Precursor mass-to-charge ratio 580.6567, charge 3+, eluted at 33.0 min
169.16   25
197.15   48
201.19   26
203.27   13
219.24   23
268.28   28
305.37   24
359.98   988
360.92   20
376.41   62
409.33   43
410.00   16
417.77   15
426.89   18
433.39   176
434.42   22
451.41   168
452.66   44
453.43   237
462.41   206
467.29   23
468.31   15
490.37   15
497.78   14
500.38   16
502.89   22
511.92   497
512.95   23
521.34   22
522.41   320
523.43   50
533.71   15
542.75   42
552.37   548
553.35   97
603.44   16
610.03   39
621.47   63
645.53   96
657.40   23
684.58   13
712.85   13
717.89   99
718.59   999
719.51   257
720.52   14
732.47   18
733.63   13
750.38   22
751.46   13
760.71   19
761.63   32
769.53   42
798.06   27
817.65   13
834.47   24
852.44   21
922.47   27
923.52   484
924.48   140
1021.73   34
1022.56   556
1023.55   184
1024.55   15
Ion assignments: [(451.41, "y1"), (522.41, "y2"), (621.47, "y3"), (718.59, "y4"), (359.98, "y4++"), (817.65, "y5"), (409.33, "y5++"), (521.34, "b2"), (852.44, "b5"), (923.52, "b6"), (462.41, "b6++"), (1022.56, "b7"), (511.92, "b7++"), (610.03, "b9++"), (645.53, "b10++"), (433.39, "y1-H2O"), (834.47, "b5-H2O"), (453.43, "b6-H2O++"), (502.89, "b7-H2O++"), (523.43, "y2 iso1"), (719.51, "y4 iso1"), (924.48, "b6 iso1"), (1023.55, "b7 iso1")]
What it could be:
1) [iTRAQ8plex]-SEEDSAVPVAK[iTRAQ8plex] - almost certain, 99%
Mods: an iTRAQ 8-plex tag on the N-terminus and an iTRAQ 8-plex tag on K11
Molecular formula: C61[13C]14H126N18[15N]2O26
Theoretical neutral mass: 1738.9563 Da
Error: -4.6 ppm
Explained intensity: 77%
Protein: WW domain-binding protein 11 (Wbp11, Q5PQQ2)
Position in protein: 600-610

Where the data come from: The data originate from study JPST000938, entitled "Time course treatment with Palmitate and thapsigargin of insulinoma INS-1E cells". The sample material stems from Rattus rattus. Recorded for this sample: material: INS-1E insulinoma cells; strain: INS-1E. Digestion: trypsin. Instrument used: LTQ Orbitrap Velos. Fragmentation used: CID. Fragment tolerance: 0.5 m/z.